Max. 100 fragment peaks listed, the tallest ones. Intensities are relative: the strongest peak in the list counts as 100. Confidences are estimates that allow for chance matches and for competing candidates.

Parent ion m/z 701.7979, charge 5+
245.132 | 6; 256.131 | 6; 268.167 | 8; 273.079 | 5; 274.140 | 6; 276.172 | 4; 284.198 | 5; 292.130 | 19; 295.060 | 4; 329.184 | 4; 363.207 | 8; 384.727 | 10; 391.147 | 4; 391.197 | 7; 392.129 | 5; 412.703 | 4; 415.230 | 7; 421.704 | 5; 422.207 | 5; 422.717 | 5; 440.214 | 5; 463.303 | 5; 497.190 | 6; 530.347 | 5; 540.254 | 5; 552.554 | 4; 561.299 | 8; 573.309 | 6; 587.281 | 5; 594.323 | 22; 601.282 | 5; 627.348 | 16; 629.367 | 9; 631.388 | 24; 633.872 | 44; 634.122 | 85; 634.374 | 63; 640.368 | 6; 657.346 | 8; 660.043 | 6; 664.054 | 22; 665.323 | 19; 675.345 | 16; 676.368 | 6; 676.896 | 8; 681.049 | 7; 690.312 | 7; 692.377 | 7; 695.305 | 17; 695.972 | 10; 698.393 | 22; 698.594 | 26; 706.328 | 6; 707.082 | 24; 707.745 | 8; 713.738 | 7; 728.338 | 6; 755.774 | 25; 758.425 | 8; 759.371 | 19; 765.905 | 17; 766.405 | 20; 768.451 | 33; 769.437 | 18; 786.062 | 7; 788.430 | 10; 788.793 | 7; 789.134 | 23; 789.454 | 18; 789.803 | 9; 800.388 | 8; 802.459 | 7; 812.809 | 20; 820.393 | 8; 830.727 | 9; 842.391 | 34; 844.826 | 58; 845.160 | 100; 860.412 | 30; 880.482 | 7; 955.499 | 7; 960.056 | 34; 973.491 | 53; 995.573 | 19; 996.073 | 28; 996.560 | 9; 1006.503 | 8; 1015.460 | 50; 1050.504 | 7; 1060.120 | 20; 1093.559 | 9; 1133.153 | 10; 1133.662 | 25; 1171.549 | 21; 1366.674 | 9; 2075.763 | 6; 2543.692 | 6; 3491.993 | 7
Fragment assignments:
ion	m/z
internal PAV	268.167
internal TNL	329.184
y6++	384.727
b9-H2O++	421.704
b9-H2O++ isotope	422.207
y4	530.347
y5	631.388
y16+++	640.368
y17+++	664.054
prec-NH3^5	698.393
prec-NH3^5 isotope	698.594
y19+++	755.774
b15++	758.425
b8	759.371
y6	768.451
y20+++	788.793
b9-H2O	842.391
y22+++	844.826
y22+++ isotope	845.160
b9	860.412
b10-H2O	955.499
y16++	960.056
b10	973.491
y17++	995.573
y17++ isotope	996.073
y8-H2O	996.560
y19++	1133.153
y19++ isotope	1133.662
Top candidate: GESSGKNVTLPAVFKAPIRPDIVNFVHTNLRK (confidence 90%)
Chemical formula: C158H258N46O44; Calculated monoisotopic mass: 3503.9365 Da; Error: +4.7 ppm; Bond coverage: 10 of 31; Precursor neutral mass: 3503.953 Da; Order taken from the database: G1-V8, P11-A12, F14-K15, P17-V26, N29-K32

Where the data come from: The analysed material came from Homo sapiens. The sample: treatment: SP1 motif DNA; method: label-free; digestion: trypsin and LysC. Digestion of the proteins employed trypsin. For these spectra the fragmentation method was HCD.